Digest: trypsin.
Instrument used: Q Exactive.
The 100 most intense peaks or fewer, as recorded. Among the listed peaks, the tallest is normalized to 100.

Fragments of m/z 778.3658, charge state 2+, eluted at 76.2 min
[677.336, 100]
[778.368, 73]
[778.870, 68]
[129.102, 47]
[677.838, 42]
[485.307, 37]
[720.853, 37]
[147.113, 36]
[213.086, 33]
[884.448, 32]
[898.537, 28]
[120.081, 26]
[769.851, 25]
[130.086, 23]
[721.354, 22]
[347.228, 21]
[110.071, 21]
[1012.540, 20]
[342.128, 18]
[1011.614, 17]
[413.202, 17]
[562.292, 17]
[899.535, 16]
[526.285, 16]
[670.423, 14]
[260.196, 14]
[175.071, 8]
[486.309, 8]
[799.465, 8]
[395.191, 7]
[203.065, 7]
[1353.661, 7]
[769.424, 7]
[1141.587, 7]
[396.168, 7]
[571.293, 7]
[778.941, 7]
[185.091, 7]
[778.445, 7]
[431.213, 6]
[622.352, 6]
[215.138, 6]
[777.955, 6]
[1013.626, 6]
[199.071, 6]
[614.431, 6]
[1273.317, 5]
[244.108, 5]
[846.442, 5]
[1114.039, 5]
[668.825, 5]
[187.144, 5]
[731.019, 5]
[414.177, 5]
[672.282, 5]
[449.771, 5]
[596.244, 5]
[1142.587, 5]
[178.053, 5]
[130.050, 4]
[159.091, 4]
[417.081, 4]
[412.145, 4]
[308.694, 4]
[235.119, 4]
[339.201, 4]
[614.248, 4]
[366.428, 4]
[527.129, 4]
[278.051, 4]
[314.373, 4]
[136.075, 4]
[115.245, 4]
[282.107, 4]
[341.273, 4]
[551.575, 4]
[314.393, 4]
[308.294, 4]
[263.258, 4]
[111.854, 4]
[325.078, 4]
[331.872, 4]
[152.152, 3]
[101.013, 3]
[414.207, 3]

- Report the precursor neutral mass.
  1554.717 Da [(m/z − 1.00728) × 2].

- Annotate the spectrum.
  y1 +K (147.113) | y2 +L (260.196) | y3 +S (347.228) | y5 +FQ (622.352) | y6 +F (769.424) | y7 +D (884.448) | y8 +K (1012.540) | y9 +E (1141.587) | y9^2+ (571.293) | y11 +PD (1353.661) | y11^2+ (677.336) | y12^2+ +S (720.853) | b2 +DS (203.065) | b6 (672.282) | y1-H2O (129.102) | y1-NH3 (130.086) | y9-H2O^2+ (562.292) | y11-NH3^2+ (668.825) | b3-H2O (282.107) | b10-H2O^2+ (596.244) | a2 (175.071) | parent-NH3^2+ (769.851) | parent^2+ (778.368) | int(SP) (185.091) | int(PD) (213.086) | int(PDE) (342.128) | imm F (120.081) | y11^2+ isotope (677.838) | y12^2+ isotope (721.354) | parent^2+ isotope (778.870) | y9 isotope (1142.587)

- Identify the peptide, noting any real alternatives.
  DSPDEKDFFQSLK (0.99)